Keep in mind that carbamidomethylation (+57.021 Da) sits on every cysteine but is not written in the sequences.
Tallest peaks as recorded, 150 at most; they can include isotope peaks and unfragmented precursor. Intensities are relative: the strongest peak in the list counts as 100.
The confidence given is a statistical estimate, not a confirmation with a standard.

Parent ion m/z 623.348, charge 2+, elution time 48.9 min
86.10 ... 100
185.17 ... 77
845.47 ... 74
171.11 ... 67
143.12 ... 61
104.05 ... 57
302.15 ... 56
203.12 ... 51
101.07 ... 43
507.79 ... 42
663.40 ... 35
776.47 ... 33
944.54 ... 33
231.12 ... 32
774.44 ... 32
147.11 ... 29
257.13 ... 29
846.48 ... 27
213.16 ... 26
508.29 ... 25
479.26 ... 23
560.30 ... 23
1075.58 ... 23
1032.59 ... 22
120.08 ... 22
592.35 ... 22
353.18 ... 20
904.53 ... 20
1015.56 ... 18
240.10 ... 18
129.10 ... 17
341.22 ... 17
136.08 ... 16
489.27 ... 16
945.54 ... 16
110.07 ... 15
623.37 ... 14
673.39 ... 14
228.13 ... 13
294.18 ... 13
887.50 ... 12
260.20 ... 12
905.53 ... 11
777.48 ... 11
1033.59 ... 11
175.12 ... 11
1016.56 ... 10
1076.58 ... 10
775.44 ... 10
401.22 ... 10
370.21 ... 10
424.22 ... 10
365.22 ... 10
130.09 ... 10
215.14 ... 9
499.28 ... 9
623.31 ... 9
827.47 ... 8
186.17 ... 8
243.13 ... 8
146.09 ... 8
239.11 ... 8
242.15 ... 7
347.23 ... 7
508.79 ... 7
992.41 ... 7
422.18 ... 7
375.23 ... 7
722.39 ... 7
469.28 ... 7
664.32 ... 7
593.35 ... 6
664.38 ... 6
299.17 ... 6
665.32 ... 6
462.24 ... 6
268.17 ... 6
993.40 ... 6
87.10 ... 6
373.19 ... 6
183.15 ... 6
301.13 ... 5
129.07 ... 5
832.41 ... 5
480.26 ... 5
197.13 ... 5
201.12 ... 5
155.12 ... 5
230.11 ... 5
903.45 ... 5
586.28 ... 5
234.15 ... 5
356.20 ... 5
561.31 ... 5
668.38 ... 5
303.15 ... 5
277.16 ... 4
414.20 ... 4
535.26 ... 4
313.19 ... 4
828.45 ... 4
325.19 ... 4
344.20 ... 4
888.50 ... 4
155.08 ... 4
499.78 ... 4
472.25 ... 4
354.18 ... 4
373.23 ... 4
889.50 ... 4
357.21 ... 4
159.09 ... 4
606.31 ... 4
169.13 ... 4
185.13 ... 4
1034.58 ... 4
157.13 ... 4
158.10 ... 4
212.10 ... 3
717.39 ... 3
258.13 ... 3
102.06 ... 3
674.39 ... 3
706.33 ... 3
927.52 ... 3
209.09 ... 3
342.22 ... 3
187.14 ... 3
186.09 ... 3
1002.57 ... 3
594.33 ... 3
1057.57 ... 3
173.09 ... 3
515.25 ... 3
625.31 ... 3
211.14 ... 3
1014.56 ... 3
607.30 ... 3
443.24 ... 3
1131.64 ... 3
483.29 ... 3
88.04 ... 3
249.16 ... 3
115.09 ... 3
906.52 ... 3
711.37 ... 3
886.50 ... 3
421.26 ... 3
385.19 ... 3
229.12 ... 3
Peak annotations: 86.10 Imm-L/I | 87.10 Imm-L/I isotope | 88.04 Imm-D | 104.05 Imm-M | 129.10 y1-H2O | 130.09 y1-NH3 | 143.12 a2 | 147.11 y1 | 155.08 int. AT-H2O | 157.13 int. LA-CO | 171.11 b2 | 173.09 int. AT | 185.13 int. LA | 186.09 int. AN | 187.14 int. TL-CO | 197.13 int. TL-H2O | 201.12 int. DL-CO | 203.12 int. VM-CO | 215.14 int. TL | 229.12 int. DL | 231.12 int. VM | 260.20 y2 | 299.17 int. LAN | 302.15 b3 | 303.15 b3 isotope | 357.21 y3-H2O | 373.23 a4 | 375.23 y3 | 401.22 b4 | 414.20 int. LAND | 489.27 y4 | 560.30 y5 | 561.31 y5 isotope | 668.38 b7-H2O | 673.39 y6 | 674.39 y6 isotope | 774.44 y7 | 775.44 y7 isotope | 827.47 y8-H2O | 828.45 y8-NH3 | 845.47 y8 | 846.48 y8 isotope | 927.52 y9-NH3 | 944.54 y9 | 945.54 y9 isotope | 1057.57 y10-H2O | 1075.58 y10 | 1076.58 y10 isotope
Putative IDs:
  AVMVATLANDLK (99%)
Modifications: none
Monoisotopic mass: 1244.6799 Da
Intensity explained: 47%
Bonds covered: 10 of 11
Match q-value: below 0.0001
Species: Photorhabdus laumondii
Looks chimeric with: LVQQLALNAFK [z=2] - 213.16 b2 | 294.18 y2 | 341.22 b3 | 365.22 y3 | 469.28 b4 | 479.26 y4 | 592.35 y5 | 776.47 y7 | 904.53 y8 | 1032.59 y9 | 1131.64 y10

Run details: The sample comes from Photorhabdus laumondii. The proteins underwent trypsin digestion. Measured on Q Exactive.